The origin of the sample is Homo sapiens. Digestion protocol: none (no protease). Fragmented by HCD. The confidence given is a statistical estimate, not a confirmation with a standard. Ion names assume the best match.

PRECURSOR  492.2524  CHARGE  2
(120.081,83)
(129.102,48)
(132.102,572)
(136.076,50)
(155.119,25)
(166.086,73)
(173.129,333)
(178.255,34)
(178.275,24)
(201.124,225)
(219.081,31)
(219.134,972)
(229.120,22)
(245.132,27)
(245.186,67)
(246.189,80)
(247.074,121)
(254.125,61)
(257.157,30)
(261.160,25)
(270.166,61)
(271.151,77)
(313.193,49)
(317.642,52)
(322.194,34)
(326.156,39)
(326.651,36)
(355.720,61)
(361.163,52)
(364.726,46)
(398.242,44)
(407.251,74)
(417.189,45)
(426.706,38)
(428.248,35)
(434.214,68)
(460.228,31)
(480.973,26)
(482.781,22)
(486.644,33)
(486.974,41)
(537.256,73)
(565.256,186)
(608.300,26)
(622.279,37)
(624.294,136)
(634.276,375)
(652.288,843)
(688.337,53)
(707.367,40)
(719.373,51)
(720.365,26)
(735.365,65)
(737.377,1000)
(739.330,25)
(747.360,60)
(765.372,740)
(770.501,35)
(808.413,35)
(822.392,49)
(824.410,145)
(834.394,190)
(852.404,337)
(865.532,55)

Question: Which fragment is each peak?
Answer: 737.38 [a6], 219.13 [y2], 652.29 [b5], 765.37 [b6], 132.10 [y1], 634.28 [b5-H2O], 852.40 [b7], 201.12 [y2-H2O], 834.39 [b7-H2O], 565.26 [b4], 824.41 [a7], 624.29 [a5], 271.15 [b2], 537.26 [a4], 434.21 [b3], 254.13 [b2-NH3], 747.36 [b6-H2O], 317.64 [b5-H2O^2+], 136.08 [Y immonium], 417.19 [b3-NH3], 426.71 [b7^2+], 326.65 [b5^2+], 219.08 [internal MS]

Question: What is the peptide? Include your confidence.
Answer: NRYMSISL
Posterior probability: 98%

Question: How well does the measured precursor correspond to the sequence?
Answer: Using the theoretical m/z of 492.2526, one obtains an error of -0.4 ppm.

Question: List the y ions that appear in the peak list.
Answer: y1 and y2.